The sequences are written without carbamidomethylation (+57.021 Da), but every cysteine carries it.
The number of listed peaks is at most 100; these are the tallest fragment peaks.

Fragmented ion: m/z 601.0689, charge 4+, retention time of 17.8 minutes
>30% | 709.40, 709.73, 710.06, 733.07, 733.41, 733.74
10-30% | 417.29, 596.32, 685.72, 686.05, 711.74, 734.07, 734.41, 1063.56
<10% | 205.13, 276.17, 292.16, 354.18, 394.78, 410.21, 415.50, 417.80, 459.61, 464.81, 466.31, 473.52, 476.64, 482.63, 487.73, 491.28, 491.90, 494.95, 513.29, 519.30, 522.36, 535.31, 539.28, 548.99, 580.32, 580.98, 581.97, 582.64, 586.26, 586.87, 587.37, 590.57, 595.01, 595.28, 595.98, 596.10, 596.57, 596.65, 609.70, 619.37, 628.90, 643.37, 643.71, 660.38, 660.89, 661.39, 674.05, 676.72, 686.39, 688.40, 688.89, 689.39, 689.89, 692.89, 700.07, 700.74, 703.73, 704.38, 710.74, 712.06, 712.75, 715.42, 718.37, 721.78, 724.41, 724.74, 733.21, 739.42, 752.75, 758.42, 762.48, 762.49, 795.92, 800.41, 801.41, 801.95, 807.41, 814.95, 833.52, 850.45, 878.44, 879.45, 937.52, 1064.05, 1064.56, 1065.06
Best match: IRKVQHAPLEM(+15.99)GPQPRAEAAW 0.99
Formula: C106H169N33O29S
Monoisotopic mass: 2400.2485 Da
Precursor mass error: -0.8 ppm
Cleavages seen: 7 of 20
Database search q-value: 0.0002
Source protein: S-arrestin (SAG, P10523)
Neutral mass: 2400.246 Da
Stretches of unproven order: I1-R2, K3-H6, P8-Q14, P15-E18
Annotation: b20+++ (733.07) | b19+++ (709.40) | b18+++ (685.72) | y19+++ (711.74) | b7++ (417.29) | b19++ (1063.56) | b7 (833.52) | y7 (800.41) | b6 (762.49) | y1 (205.13) | y2 (276.17)

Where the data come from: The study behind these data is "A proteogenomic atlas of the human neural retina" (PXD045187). The sample was prepared from Homo sapiens. Experimental condition: material: neural retina; clinical group: healthy (no visual impairment). Proteolysis: chymotrypsin. Acquisition instrument: timsTOF Pro 2. Fragment m/z values are accurate only to about 0.5.